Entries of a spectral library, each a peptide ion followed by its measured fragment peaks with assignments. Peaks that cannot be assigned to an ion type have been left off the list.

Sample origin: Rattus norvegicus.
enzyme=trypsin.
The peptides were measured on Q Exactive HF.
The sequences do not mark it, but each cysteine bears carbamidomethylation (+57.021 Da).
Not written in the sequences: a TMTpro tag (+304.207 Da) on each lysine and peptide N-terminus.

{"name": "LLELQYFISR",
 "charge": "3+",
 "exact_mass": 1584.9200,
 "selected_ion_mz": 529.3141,
 "Mz": [112.087, 120.081, 136.076, 158.092, 173.128, 175.119, 183.113, 201.123, 215.139, 225.123, 242.150, 243.134, 245.124, 262.151, 283.144, 292.129, 305.215, 311.139, 358.208, 375.235, 390.304, 418.298, 439.197, 503.388, 504.294, 505.275, 522.303, 531.382, 632.430, 660.425, 667.357, 668.340, 685.367, 745.515, 773.510, 795.414, 796.398, 813.425, 873.572, 883.559, 901.568, 909.483, 926.508, 1055.552],
 "RelativeIntensity": [0.02, 0.19, 0.25, 0.05, 0.10, 0.16, 0.01, 0.03, 0.02, 0.02, 0.05, 0.02, 0.08, 0.10, 0.08, 0.03, 0.07, 0.07, 0.04, 0.17, 0.08, 0.43, 0.02, 0.02, 0.01, 0.02, 0.34, 0.41, 0.11, 1.00, 0.02, 0.02, 0.65, 0.03, 0.18, 0.07, 0.21, 0.26, 0.02, 0.01, 0.10, 0.01, 0.06, 0.02],
 "ann": ["imm(R-NH3)", "imm(F)", "imm(Y)", "y1-NH3", "internal IS-CO", "y1", "internal IS-H2O", "internal IS", "internal LE-CO", "internal LE-H2O", "internal LQ", "internal LE", "y2-NH3", "y2", "internal YF-CO", "internal QY", "whole tag", "internal YF", "y3-NH3", "y3", "a1", "b1", "internal QYF", "a2", "y4-H2O", "y4-NH3", "y4", "b2", "a3", "b3", "y5-H2O", "y5-NH3", "y5", "a4", "b4", "y6-H2O", "y6-NH3", "y6", "a5", "b5-H2O", "b5", "y7-NH3", "y7", "y8"]}
Match confidence: 99%

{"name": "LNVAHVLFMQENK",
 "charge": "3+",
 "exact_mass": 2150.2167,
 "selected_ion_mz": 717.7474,
 "Mz": [110.071, 120.081, 209.140, 213.160, 237.135, 261.160, 305.214, 390.304, 418.298, 451.320, 532.342, 548.337, 565.363, 603.415, 631.410, 674.452, 676.396, 694.406, 702.447, 804.452, 805.436, 811.511, 822.463, 839.506, 910.580, 936.476, 938.574, 953.505, 1023.663, 1051.658, 1083.548, 1100.573, 1170.732, 1196.633, 1198.728, 1213.657, 1312.729, 1329.766, 1457.828],
 "RelativeIntensity": [0.89, 0.18, 0.02, 0.02, 0.03, 0.02, 0.12, 0.02, 0.06, 0.41, 0.12, 0.02, 0.16, 0.04, 0.27, 0.03, 0.02, 0.15, 1.00, 0.03, 0.08, 0.17, 0.13, 0.93, 0.08, 0.02, 0.46, 0.16, 0.03, 0.28, 0.03, 0.15, 0.05, 0.02, 0.12, 0.12, 0.03, 0.02, 0.02],
 "ann": ["imm(H)", "imm(F)", "internal HV-CO", "internal VL", "internal HV", "internal LF", "whole tag", "a1", "b1", "y1", "b2", "y2-NH3", "y2", "a3", "b3", "a4", "y3-H2O", "y3", "b4", "y4-H2O", "y4-NH3", "a5", "y4", "b5", "a6", "y5-NH3", "b6", "y5", "a7", "b7", "y6-NH3", "y6", "a8", "y7-NH3", "b8", "y7", "y8", "b9", "b10"]}
Match confidence: 99%